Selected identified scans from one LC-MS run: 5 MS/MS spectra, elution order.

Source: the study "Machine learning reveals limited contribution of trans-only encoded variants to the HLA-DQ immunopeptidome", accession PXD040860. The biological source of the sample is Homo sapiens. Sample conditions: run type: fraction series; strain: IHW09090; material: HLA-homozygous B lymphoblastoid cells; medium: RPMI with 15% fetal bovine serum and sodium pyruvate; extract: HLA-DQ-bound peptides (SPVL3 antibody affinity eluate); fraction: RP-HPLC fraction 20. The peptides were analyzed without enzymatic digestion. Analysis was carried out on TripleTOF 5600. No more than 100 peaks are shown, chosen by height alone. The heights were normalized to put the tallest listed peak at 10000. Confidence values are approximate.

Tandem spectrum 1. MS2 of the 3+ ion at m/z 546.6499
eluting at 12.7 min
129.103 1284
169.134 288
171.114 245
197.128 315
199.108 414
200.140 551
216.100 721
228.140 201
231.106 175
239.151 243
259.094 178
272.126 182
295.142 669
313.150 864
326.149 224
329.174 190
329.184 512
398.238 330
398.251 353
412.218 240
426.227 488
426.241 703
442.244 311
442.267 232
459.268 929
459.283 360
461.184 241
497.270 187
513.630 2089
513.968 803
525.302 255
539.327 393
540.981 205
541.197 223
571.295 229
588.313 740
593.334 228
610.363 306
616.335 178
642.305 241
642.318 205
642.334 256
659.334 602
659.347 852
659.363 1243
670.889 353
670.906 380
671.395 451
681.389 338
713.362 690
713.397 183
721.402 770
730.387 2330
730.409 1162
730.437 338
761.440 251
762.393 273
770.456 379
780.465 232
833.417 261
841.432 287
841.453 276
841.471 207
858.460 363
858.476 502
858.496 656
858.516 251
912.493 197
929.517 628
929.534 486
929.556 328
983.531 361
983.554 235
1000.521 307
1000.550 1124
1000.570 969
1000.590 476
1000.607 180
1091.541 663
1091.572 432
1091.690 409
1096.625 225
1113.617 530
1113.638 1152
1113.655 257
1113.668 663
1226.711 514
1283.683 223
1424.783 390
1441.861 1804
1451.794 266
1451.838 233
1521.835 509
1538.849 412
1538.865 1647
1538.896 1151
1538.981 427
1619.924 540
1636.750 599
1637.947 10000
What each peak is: a2 169.134; b2 197.128; AAE internal 272.126; PTN-H2O internal 295.142; PTN internal 313.150; TNI internal 329.184; b4 412.218; y4-NH3 442.244; TNII internal 442.267; y4 459.268; y15(3+) 513.630; y15(3+) 13C 513.968; b5 525.302; prec-NH3(3+) 540.981; y5 588.313; y6-NH3 642.318; y6 659.347; y13(2+) 670.889; y13(2+) 13C 671.395; y7-NH3 713.362; y14(2+) 721.402; y7 730.387; b8 780.465; y8-NH3 841.453; y8 858.476; y9-NH3 912.493; y9 929.517; y10-NH3 983.531; y10 1000.550; y11-NH3 1096.625; y11 1113.638; y12 1226.711; y14-NH3 1424.783; y15-NH3 1521.835; y15 1538.865
Proposed sequence: VPTNIIAAKAAEVRAN [near certain, 99%]
Protein match: V-type proton ATPase subunit H (ATP6V1H, Q9UI12)
Residues whose order the peaks leave open: V13-N16

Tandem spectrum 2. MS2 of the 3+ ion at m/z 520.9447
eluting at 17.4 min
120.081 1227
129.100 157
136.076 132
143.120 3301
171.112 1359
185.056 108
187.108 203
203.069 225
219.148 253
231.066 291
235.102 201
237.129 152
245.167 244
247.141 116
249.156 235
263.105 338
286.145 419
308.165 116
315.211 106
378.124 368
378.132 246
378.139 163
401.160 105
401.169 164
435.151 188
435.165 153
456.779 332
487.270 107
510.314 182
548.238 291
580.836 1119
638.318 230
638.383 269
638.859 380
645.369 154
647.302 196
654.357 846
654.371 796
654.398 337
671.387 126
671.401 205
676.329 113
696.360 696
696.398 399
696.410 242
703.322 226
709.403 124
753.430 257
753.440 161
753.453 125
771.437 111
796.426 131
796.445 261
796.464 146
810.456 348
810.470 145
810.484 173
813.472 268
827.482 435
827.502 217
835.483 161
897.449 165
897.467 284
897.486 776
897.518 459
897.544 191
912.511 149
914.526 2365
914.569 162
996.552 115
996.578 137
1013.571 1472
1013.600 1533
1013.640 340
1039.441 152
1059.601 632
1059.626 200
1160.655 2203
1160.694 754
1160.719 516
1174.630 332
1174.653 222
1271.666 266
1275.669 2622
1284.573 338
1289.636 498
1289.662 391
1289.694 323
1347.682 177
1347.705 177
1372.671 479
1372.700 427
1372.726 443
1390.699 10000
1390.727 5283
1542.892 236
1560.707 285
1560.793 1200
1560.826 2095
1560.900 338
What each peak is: imm(F) 120.081; a2 143.120; b2 171.112; VS internal 187.108; DF internal 263.105; b3 286.145; DDF internal 378.132; b4 401.169; b5 548.238; y11(2+) 580.836; b6 647.302; y6-NH3 654.371; y6 671.401; y7-NH3 753.440; y8-NH3 810.456; y8 827.482; y9-NH3 897.486; y9 914.526; y10-NH3 996.552; y10 1013.571; y11 1160.655; y12 1275.669; y13-H2O 1372.700; y13 1390.699
Proposed sequence: GIDDFVSGVPRAART [near certain, 99%]
Protein match: Integrin alpha-V (ITGAV, P06756)
Residues whose order the peaks leave open: G1-I2, G8-V9, P10-T15

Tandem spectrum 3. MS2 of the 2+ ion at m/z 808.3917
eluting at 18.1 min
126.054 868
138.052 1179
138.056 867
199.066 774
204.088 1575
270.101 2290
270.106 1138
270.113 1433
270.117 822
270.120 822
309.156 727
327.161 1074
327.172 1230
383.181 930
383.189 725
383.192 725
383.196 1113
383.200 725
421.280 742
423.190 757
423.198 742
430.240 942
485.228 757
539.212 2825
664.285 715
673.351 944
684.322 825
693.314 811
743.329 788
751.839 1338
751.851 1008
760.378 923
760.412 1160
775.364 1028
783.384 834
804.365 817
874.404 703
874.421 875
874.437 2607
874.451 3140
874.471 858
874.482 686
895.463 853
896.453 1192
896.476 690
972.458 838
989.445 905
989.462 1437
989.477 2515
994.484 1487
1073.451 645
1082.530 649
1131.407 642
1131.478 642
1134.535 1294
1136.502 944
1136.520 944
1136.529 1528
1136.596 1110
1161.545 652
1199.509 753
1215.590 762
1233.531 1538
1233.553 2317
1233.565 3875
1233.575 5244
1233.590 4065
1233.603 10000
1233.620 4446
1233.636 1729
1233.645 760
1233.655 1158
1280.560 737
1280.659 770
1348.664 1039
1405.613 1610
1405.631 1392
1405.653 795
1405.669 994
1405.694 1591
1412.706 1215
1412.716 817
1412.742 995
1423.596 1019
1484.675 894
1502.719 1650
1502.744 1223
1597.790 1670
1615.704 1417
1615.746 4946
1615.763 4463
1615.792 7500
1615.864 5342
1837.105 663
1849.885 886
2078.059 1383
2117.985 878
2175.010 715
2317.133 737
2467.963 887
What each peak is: b4 383.192; y14-NH3(2+) 743.329; y14(2+) 751.851; y8 874.437; y9 989.462; y10 1136.529; y11 1233.590; y13 1405.631; y14-H2O 1484.675; prec 1615.763
Proposed sequence: LPGDPFDNSSRPSQV [very likely, 90%]
Protein match: Elongation factor 2 (EEF2, P13639)
Residues whose order the peaks leave open: G3-D4, N8-V15

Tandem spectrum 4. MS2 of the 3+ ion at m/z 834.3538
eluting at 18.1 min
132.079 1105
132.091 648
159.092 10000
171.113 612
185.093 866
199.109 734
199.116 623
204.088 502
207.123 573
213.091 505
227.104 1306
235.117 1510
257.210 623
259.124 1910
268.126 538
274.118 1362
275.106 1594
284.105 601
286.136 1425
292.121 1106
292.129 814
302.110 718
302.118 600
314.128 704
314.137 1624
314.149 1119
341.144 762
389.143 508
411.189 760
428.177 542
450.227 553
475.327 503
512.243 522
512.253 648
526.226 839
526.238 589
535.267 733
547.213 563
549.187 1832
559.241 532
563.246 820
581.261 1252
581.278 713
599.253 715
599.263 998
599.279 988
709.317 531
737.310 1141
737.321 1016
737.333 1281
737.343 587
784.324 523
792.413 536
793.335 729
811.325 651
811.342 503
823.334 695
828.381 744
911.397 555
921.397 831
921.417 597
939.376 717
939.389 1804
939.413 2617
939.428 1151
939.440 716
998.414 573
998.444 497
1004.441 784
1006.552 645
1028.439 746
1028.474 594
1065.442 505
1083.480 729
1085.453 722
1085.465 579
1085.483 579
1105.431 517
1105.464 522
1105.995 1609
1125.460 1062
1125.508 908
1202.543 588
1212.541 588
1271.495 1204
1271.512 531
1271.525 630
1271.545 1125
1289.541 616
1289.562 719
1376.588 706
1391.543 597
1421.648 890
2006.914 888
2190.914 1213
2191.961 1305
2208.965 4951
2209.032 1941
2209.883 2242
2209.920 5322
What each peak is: imm(W) 159.092; a2 171.113; b2 199.109; b3-H2O 268.126; y2-H2O 274.118; b3 286.136; y2 292.129; SPE internal 314.137; PDQ internal 341.144; y3-H2O 389.143; PSPE internal 411.189; SPDQ internal 428.177; b5 512.243; b6-H2O 581.261; b6 599.263; b8-H2O 793.335; b8 811.342; b9-H2O 921.397; b9 939.413; b19(2+) 1004.441; y9 1028.439; b21(2+) 1105.464; y12-H2O 1271.525; y12 1289.541; y13 1376.588; b21 2209.920
Proposed sequence: TPSPESPDQWSSSSPHSNVSDWS [near certain, 99%]
Protein match: Neurogenic locus notch homolog protein 1 (NOTCH1, P46531)
Residues whose order the peaks leave open: T1-P2, P4-E5, P7-D8, P15-V19, S20-D21, W22-S23

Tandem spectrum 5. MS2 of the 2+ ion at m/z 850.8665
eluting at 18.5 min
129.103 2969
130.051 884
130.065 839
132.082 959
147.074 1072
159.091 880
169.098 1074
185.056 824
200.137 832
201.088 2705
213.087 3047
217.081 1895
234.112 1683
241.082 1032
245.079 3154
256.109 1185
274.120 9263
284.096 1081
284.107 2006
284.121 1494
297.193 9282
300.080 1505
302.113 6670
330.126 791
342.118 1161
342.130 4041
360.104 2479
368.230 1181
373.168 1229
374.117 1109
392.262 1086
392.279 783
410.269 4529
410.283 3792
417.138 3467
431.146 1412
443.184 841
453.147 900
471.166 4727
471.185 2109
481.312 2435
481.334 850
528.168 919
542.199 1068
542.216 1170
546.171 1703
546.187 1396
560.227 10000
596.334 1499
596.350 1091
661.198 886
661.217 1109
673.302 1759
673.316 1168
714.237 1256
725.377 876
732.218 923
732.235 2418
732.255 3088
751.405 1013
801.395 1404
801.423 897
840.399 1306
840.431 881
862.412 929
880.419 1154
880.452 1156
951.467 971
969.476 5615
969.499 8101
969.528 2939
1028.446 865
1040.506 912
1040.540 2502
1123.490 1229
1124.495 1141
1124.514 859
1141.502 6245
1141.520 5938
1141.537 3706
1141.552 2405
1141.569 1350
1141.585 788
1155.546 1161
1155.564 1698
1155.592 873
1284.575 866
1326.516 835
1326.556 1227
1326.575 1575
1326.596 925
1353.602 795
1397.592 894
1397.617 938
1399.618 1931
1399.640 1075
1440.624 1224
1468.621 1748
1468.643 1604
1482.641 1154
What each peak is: imm(W) 159.091; y2-H2O 201.088; a2 274.120; b2-H2O 284.107; PAK internal 297.193; b2 302.113; y3-H2O 330.126; PDE internal 342.130; DED internal 360.104; APAK internal 368.230; b3 417.138; b4-H2O 528.168; y5-H2O 542.216; b4 546.187; y5 560.227; b5 661.217; y6 673.302; b6-H2O 714.237; b6 732.255; y7 801.395; y9-H2O 951.467; y9 969.499; b9 1028.446; y10 1040.540; b10-H2O 1123.490; b10-H2O 13C 1124.495; b10-NH3 1124.514; b10 1141.520; y11 1155.546; y12 1284.575; b12 1353.602; y13 1399.618; b13 1482.641
Proposed sequence: DWDEDAPAKIPDEEA [near certain, 99%]
Protein match: Calnexin (CANX, P27824)
Residues whose order the peaks leave open: D1-W2, P7-A8, P11-D12, E14-A15